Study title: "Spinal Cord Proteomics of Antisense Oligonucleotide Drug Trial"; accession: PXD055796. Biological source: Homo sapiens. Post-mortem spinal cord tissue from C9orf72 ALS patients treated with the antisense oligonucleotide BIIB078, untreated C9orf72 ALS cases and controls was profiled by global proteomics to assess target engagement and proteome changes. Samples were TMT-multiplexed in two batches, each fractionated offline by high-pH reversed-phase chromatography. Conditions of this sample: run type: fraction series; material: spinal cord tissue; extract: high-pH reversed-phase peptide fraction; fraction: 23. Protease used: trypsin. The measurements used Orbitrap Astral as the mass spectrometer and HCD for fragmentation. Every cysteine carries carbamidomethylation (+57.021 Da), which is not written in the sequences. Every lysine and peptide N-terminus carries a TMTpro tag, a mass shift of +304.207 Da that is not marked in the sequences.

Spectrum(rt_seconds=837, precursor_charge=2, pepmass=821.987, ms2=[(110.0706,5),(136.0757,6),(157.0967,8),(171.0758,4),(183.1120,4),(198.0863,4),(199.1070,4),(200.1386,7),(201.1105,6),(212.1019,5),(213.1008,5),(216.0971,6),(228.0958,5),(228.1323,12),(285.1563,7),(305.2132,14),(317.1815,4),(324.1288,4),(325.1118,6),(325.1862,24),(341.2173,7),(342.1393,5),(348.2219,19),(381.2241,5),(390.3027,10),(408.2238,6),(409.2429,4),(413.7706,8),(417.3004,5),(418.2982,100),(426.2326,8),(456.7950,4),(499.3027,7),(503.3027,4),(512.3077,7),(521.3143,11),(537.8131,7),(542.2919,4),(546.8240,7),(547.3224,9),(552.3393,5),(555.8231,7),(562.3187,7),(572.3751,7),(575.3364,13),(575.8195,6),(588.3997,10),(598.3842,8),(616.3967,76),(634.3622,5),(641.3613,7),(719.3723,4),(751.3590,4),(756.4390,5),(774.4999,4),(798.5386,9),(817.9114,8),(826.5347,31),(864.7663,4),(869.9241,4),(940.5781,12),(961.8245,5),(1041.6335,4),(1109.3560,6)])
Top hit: IPTPLNTSGVQVI, more likely than not
Assignments: [(418.2982, "b1"), (616.3967, "b3"), (826.5347, "b5"), (325.1862, "internal PLN"), (305.2132, "tag ion"), (940.5781, "b6"), (588.3997, "a3"), (390.3027, "a1"), (798.5386, "a5"), (598.3842, "b3-H2O"), (426.2326, "internal TPLN"), (341.2173, "y3-H2O"), (285.1563, "internal GVQ"), (1041.6335, "b7"), (409.2429, "internal PTPL")]